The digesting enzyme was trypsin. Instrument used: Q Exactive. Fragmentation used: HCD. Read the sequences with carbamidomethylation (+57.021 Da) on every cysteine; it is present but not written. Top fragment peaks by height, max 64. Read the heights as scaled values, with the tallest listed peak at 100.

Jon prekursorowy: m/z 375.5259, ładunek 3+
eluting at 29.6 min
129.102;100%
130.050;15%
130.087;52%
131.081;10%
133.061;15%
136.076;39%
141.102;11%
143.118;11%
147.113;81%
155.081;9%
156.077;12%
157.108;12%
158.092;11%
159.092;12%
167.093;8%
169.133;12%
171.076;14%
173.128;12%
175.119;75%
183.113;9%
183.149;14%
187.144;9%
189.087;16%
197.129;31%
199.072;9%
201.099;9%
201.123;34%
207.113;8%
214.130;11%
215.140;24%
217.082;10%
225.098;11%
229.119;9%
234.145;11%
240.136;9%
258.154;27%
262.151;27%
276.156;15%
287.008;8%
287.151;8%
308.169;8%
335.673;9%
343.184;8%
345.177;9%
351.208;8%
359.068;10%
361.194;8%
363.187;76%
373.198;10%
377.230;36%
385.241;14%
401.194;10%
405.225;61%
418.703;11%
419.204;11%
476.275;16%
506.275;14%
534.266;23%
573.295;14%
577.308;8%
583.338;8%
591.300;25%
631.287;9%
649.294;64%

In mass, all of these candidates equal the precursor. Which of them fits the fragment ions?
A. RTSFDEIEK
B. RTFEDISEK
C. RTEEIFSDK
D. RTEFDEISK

The answer is B, RTFEDISEK.

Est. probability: 99%
Assignments:
129.102,y1-H2O
130.087,y1-NH3
147.113,y1
173.128,internal IS-CO
183.113,internal IS-H2O
189.087,internal SE-CO
199.072,internal SE-H2O
201.123,internal IS
217.082,internal SE
229.119,internal DI
258.154,b2
276.156,y2
287.151,y5-H2O++
345.177,y3-H2O
363.187,y3
377.230,a3
405.225,b3
476.275,y4
506.275,a4
534.266,b4
573.295,y5-H2O
591.300,y5
631.287,b5-H2O
649.294,b5